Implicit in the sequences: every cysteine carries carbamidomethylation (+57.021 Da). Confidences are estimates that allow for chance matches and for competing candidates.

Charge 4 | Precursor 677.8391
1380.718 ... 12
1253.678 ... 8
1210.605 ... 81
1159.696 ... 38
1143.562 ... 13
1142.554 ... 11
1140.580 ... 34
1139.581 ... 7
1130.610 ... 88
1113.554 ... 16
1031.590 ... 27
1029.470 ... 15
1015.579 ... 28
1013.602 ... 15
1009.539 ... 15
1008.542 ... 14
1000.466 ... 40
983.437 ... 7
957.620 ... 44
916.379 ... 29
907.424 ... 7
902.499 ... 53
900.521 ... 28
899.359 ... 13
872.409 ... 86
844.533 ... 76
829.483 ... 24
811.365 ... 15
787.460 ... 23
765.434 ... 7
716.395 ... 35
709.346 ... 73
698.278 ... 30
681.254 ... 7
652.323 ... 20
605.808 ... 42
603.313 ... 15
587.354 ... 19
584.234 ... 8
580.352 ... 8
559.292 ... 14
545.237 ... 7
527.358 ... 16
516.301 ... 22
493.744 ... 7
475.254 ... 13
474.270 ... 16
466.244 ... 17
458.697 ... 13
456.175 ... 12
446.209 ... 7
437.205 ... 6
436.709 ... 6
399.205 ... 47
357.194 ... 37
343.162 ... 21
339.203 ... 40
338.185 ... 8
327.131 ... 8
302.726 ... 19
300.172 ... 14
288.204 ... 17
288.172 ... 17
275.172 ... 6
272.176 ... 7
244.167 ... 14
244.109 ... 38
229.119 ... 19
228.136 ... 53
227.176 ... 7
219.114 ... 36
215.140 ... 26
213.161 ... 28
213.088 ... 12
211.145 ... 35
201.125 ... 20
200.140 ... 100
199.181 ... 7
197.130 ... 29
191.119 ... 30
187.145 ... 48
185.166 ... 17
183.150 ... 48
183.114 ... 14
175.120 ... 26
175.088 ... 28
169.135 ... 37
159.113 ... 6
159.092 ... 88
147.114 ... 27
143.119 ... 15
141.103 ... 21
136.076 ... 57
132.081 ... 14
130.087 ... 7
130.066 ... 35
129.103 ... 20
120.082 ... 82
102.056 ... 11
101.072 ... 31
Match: FAPDNEQNILWGLPLQYGWQYR
Probability: 99%
Mods: none
Bond coverage: 16 of 21
From protein: Protein LEG1 homolog (LEG1, Q6P5S2)
Protein positions: 78-99
Precursor neutral mass: 2707.327 Da
Residues the ladder does not order: F1-A2, P3-D4, E6-N8, G12-L13
Peak annotations:
immonium W	159.09
y(6)	872.41
immonium F	120.08
y(9)	1210.61
y(5)	709.35
immonium Y	136.08
y(9)(2+)	605.81
internal PLQ	339.20
y(7)	1000.47
internal LWG	357.19
b(2)	219.11
immonium Q	101.07
a(2)	191.12
internal PDNEQN	698.28
b(8)	916.38
y(1)	175.12
y(4)	652.32
y(3)	466.24
a(3)	288.17
y(8)	1113.55
b(9)	1029.47
internal PLQYG	559.29
b(8)-NH3	899.36
b(10) iso1	1143.56
y(11)	1380.72
internal PDNE	456.18
immonium E	102.06
b(10)	1142.55
y(2)	338.19
internal PDN	327.13
internal PDNEQ	584.23
y(18)(2+)	1139.58
b(5)	545.24
y(7)-NH3	983.44
y(6)(2+)	436.71

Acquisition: This sample is of Homo sapiens origin. Sample conditions: material: saliva; clinical group: healthy; fraction: 3. The sample was digested using trypsin. Peptide fragmentation: HCD.